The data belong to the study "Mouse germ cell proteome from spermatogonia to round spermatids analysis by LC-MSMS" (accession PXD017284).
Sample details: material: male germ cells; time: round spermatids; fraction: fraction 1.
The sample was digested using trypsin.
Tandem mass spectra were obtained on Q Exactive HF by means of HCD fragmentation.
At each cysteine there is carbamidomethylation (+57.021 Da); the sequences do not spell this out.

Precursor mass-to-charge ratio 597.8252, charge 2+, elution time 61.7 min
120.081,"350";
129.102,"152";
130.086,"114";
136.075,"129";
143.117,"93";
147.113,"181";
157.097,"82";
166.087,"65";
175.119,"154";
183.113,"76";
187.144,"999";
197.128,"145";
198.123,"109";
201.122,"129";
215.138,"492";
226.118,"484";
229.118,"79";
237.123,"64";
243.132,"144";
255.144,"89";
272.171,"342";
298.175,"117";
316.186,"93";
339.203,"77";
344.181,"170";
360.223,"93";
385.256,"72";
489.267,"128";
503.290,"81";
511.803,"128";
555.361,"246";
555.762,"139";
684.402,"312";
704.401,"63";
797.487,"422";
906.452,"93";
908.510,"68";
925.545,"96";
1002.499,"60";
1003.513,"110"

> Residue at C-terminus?
The residue is arginine (R).

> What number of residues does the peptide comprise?
Length: 11 residues.

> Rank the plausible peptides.
1. GDPQLEGLIPR: confident

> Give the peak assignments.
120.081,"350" [n/a];
129.102,"152" [n/a];
130.086,"114" [n/a];
136.075,"129" [n/a];
143.117,"93" [n/a];
147.113,"181" [n/a];
157.097,"82" [n/a];
166.087,"65" [n/a];
175.119,"154" [y1];
183.113,"76" [n/a];
187.144,"999" [n/a];
197.128,"145" [n/a];
198.123,"109" [n/a];
201.122,"129" [n/a];
215.138,"492" [n/a];
226.118,"484" [n/a];
229.118,"79" [n/a];
237.123,"64" [n/a];
243.132,"144" [n/a];
255.144,"89" [y2-17];
272.171,"342" [y2];
298.175,"117" [n/a];
316.186,"93" [n/a];
339.203,"77" [internal PQL];
344.181,"170" [n/a];
360.223,"93" [n/a];
385.256,"72" [y3];
489.267,"128" [n/a];
503.290,"81" [y9-17^2];
511.803,"128" [y9^2];
555.361,"246" [y5];
555.762,"139" [n/a];
684.402,"312" [y6];
704.401,"63" [n/a];
797.487,"422" [y7];
906.452,"93" [b9-17];
908.510,"68" [n/a];
925.545,"96" [y8];
1002.499,"60" [n/a];
1003.513,"110" [b10-17]

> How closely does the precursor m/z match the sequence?
The deviation from the calculated m/z of 597.8275 is -3.8 ppm.

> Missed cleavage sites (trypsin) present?
No, none.